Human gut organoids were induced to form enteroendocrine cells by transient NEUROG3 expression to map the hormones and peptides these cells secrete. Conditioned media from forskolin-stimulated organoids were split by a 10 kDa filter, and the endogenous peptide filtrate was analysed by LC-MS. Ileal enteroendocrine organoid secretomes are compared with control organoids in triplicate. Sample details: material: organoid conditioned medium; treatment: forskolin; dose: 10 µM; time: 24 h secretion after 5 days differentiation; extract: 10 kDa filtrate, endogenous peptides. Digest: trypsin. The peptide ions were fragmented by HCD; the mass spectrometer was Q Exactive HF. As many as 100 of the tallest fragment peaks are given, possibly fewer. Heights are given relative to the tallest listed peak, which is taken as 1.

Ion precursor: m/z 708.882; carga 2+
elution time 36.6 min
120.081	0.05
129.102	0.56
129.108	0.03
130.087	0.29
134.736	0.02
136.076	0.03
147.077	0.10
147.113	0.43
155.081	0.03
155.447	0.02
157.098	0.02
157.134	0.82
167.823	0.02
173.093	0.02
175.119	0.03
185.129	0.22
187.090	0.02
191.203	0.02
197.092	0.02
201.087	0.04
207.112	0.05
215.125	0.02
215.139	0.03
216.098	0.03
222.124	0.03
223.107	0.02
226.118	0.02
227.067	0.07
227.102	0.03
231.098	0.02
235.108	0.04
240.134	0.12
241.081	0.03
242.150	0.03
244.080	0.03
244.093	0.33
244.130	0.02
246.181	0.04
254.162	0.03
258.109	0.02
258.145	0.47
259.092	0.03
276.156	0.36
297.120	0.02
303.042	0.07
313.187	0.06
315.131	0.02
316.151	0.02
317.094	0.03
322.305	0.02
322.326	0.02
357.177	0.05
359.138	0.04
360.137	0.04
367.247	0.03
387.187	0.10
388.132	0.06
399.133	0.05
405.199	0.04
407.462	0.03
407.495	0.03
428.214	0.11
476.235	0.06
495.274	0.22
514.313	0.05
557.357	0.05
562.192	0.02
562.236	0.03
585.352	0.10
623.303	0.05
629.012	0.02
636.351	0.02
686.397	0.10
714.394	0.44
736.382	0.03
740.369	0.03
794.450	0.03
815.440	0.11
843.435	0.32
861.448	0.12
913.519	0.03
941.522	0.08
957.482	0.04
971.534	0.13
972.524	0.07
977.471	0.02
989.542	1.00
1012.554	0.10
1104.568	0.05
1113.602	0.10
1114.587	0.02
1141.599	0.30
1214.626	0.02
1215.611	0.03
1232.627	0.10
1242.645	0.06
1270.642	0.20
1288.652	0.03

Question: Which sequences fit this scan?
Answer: AIQDPRLFAEEK, probability 0.99

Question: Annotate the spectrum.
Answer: imm. F (120.081); y1-H2O (129.102); y1-NH3 (130.087); y1 (147.113); a2 (157.134); int. AE-CO (173.093); b2 (185.129); int. AE (201.087); int. QD-CO (216.098); int. EE-CO (231.098); int. EE-H2O (241.081); int. IQ (242.150); int. QD (244.093); int. PR (254.162); y2-H2O (258.145); int. EE (259.092); y2 (276.156); b3 (313.187); int. IQD (357.177); int. PRL (367.247); y3-H2O (387.187); y3 (405.199); b4 (428.214); y4 (476.235); y8²⁺ (495.274); int. PRLF (514.313); int. PRLFA (585.352); y5 (623.303); int. PRLFAE (714.394); y6 (736.382); b7 (794.450); b8 (941.522); y8-H2O (971.534); y8-NH3 (972.524); y8 (989.542); b9 (1012.554); y9 (1104.568); a10 (1113.602); b10 (1141.599); y10-H2O (1214.626); y10-NH3 (1215.611); y10 (1232.627); a11 (1242.645); b11 (1270.642)

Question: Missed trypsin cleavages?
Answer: 1, namely after R6.

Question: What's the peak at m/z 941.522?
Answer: At m/z 941.522 the ion is b8, which denotes the first 8 residues (AIQDPRLF), charge 1+.

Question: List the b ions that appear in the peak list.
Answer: b2, b3, b4, b7, b8, b9, b10 and b11.